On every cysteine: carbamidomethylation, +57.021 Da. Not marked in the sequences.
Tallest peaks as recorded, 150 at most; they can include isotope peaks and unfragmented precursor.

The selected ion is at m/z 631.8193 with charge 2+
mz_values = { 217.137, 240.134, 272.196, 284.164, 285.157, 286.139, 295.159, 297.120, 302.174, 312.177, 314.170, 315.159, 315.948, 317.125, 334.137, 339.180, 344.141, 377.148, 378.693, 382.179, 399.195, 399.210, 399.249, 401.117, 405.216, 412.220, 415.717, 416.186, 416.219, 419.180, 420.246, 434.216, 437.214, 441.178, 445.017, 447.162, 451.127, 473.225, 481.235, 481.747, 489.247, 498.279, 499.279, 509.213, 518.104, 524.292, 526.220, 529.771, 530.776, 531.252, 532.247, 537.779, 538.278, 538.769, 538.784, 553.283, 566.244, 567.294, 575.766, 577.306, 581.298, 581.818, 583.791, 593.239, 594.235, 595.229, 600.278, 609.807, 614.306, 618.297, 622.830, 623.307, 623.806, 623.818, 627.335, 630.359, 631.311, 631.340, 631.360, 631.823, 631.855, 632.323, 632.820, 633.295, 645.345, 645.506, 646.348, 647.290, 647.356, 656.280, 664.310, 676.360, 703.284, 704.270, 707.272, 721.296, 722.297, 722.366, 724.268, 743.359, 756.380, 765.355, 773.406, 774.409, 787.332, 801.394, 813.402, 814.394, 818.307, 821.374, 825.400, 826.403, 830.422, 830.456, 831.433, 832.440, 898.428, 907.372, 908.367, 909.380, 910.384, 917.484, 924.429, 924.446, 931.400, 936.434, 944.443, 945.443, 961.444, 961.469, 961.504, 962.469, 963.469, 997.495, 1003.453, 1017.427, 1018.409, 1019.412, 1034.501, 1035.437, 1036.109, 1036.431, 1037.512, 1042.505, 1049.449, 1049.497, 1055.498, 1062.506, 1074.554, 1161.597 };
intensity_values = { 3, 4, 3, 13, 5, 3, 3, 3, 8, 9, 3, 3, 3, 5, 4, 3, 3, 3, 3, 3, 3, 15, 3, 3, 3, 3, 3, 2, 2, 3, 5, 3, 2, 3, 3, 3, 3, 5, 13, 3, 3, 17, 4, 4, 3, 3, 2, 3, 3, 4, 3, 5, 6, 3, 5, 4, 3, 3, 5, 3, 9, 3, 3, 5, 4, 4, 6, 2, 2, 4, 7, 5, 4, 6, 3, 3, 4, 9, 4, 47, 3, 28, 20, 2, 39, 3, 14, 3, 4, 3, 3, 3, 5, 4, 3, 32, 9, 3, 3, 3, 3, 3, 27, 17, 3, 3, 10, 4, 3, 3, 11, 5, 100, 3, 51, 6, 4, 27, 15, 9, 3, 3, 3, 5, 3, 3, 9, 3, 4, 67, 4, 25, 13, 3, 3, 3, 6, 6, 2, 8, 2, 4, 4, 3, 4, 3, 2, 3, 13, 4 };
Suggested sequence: TSLMGQFVSHR
Reliability: almost certain
Modifications: none; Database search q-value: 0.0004; Order not shown by the fragments: H10-R11
Annotation: 830.422 y7, 961.469 y8, 631.823 p²⁺, 645.345 y5, 632.323 p²⁺ iso1, 773.406 y6, 962.469 y8 iso1, 632.820 p²⁺ iso2, 498.279 y4, 774.409 y6 iso1, 399.210 y3, 646.348 y5 iso1, 963.469 y8 iso2, 1074.554 y9, 481.235 y8²⁺, 284.164 b3-H2O, 813.402 y7-NH3, 581.298 y10²⁺, 944.443 y8-NH3, 312.177 y2, 302.174 b3, 600.278 b6-H2O, 538.278 y9²⁺ iso1, 623.307 p-NH3²⁺, 317.125 MGQ internal, 537.779 y9²⁺, 538.784 y9²⁺ iso2, 618.297 b6, 1161.597 y10, 647.356 y5 iso2, 623.806 p-NH3²⁺ iso1, 499.279 y4 iso1, 756.380 y6-NH3, 378.693 y6-NH3²⁺, 382.179 y3-NH3, 765.355 b7, 415.717 y7²⁺, 627.335 y5-H2O, 945.443 y8-NH3 iso1, 314.170 y5-H2O²⁺, 416.219 y7²⁺ iso1

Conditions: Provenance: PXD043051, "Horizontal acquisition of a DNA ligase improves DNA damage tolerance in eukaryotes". Sample organism: Adineta vaga. Recorded for this sample: material: whole animal soluble protein extract. The proteins had been digested by trypsin. The instrument in this experiment was timsTOF Pro.